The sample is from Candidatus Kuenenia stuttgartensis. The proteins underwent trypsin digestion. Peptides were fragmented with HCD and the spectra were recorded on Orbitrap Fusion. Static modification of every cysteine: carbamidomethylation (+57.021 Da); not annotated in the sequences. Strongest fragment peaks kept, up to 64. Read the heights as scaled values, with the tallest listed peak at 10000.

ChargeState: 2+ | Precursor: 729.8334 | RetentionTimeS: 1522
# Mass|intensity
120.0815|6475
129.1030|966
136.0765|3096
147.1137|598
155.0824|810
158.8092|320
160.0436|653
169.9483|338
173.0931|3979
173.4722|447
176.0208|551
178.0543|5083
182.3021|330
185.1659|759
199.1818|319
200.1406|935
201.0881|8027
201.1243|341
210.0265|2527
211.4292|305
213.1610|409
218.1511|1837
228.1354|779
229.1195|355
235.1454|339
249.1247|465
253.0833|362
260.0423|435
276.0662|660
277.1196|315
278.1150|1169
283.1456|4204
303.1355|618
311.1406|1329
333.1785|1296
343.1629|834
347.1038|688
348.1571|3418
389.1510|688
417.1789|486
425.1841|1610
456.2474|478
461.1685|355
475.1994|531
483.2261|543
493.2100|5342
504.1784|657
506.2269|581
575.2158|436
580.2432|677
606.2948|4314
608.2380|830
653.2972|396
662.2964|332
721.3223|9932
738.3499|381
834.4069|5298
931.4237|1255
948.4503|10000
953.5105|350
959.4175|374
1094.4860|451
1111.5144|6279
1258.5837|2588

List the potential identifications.
AEFYNIDICDAK [99%]

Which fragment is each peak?
948.4503 [y8]; 721.3223 [y6]; 201.0881 [b2]; 120.0815 [immonium F]; 1111.5144 [y9]; 493.2100 [y4]; 834.4069 [y7]; 606.2948 [y5]; 283.1456 [int. FY-CO]; 173.0931 [a2]; 348.1571 [b3]; 136.0765 [immonium Y]; 1258.5837 [y10]; 218.1511 [y2]; 425.1841 [int. FYN]; 311.1406 [int. FY]; 333.1785 [y3]; 931.4237 [y8-NH3]; 278.1150 [int. YN]; 129.1030 [y1-H2O]; 200.1406 [y2-H2O]; 343.1629 [int. NID]; 608.2380 [b5-NH3]; 228.1354 [int. NI]; 347.1038 [int. CDA]; 389.1510 [int. DIC]; 276.0662 [int. CD]; 504.1784 [int. DICD]; 147.1137 [y1]; 506.2269 [int. YNID]; 475.1994 [y4-H2O]; 456.2474 [int. NIDI]; 249.1247 [int. EF-CO]; 1094.4860 [y9-NH3]; 738.3499 [b6]; 229.1195 [int. ID]; 201.1243 [y2-NH3]; 277.1196 [int. EF]

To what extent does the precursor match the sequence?
Compared with the calculated m/z (729.8321), the error amounts to +1.8 ppm.